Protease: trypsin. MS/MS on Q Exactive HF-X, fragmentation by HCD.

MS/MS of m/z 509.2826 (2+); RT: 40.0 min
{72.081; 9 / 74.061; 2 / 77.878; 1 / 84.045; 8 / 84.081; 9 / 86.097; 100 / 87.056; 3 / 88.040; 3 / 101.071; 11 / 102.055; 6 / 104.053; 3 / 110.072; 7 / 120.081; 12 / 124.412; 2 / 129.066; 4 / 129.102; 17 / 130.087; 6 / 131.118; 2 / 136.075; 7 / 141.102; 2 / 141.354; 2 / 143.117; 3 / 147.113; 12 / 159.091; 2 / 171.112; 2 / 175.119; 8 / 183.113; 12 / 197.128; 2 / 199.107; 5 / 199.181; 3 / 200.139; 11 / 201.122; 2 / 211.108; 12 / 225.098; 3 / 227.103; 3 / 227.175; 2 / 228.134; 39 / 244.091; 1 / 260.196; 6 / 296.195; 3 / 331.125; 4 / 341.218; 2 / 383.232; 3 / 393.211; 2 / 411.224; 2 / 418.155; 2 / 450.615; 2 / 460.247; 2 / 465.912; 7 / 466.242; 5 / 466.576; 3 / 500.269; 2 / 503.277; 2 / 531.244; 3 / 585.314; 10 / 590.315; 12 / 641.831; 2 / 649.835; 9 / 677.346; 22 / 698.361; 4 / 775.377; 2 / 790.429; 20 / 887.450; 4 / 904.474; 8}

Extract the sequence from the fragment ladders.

Precursor at m/z 509.2826 and 2+, hence neutral mass 1016.551 Da.

y ladder, starting at 19.018 for water plus a proton, read from the C-terminus:
y1 147.113: +128.095 = K
y2 260.196: +113.083 = L/I
y4 503.277: +243.081 = maybe D + Q, or E + N, or G + W; order not shown
y5 590.315: +87.038 = S
y6 677.346: +87.031 = S
y7 790.429: +113.083 = L/I
y8 904.474: +114.045 = N
From the last y ion up to MH+: 113.08 = L/I

Reading the b ions from the N-terminus, with a proton (1.007) as the start:
b2 228.134: +227.127 = maybe A + R, or L/I + N, or Q + V; order not shown
b3 341.218: +113.084 = L/I

Combined: LNLSS[gap 243.081]LK. These steps give only the mass of each gap. Mass does not tell L from I, so L stands for either.

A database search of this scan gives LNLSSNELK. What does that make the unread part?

NE accounts for the 243.081 gap (calc. 243.086).
Its calculated mass is 1016.550 Da, and the precursor gives 1016.551.

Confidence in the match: high
Fragment ions: 86.097: imm L/I; 228.134: b2; 677.346: y6; 790.429: y7; 129.102: y1-H2O; 590.315: y5; 211.108: b2-NH3; 147.113: y1; 183.113: internal-LS-H2O; 200.139: a2; 84.081: imm K-NH3; 904.474: y8; 84.045: imm E-H2O; 260.196: y2; 102.055: imm E; 130.087: y1-NH3; 887.450: y8-NH3; 331.125: internal-SNE; 87.056: imm N; 418.155: internal-SSNE; 503.277: y4; 201.122: internal-LS; 341.218: b3; 411.224: b4-NH3; 244.091: internal-NE